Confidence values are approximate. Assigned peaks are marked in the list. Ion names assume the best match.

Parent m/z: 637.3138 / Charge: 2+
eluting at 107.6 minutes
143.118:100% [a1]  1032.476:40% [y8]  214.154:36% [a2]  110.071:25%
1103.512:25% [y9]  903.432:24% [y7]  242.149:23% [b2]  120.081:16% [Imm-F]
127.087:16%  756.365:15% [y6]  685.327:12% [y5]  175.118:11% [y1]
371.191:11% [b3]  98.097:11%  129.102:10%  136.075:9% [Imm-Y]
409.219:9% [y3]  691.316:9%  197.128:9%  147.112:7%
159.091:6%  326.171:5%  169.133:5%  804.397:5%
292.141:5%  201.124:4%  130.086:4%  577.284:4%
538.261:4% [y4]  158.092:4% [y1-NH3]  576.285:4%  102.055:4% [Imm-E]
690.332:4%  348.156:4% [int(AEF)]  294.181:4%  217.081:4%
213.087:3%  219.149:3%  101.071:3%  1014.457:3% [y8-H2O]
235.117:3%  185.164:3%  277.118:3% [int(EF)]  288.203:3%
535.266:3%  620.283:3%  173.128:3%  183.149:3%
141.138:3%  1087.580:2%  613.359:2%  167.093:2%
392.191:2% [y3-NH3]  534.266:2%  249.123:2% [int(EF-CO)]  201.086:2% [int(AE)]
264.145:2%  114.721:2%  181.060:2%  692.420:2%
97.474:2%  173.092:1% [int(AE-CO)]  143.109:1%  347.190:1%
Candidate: [Carbamidomethyl]-IAEFAFEYAR - high, 85%
Calculated mass: 1272.6139 Da
Mass error: -0.7 ppm
Cleavages seen: 8 of 9
Precursor neutral mass: 1272.613 Da
Order not shown by the fragments: Y8-A9

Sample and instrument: The specimen is from Mus musculus. Proteins were subjected to digestion with trypsin. Spectra from Q Exactive Plus, fragmentation method HCD.